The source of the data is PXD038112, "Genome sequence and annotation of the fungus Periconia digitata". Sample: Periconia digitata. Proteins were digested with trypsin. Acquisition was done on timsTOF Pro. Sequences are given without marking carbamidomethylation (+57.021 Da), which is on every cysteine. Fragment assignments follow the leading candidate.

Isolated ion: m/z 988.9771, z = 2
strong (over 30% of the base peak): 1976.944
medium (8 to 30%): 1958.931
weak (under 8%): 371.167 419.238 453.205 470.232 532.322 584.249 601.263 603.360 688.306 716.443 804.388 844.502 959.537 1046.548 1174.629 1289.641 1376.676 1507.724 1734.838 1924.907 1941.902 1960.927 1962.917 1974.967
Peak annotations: 419.238 y3; 532.322 y4; 603.360 y5; 716.443 y6; 844.502 y7; 959.537 y8; 1046.548 y9; 1174.629 y10; 1289.641 y11; 1376.676 y12; 1507.724 y13; 1734.838 y15; 371.167 b3; 470.232 b4; 601.263 b5; 688.306 b6; 453.205 b4-NH3; 584.249 b5-NH3; 1976.944 p
Interpretation: QNQVMSDQSDQIALLMR - 99%
Mods: none
Mass error: -3.0 ppm
Bond coverage: 13 of 16
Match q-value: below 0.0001
Taxon: Periconia digitata
Measured neutral mass: 1975.940 Da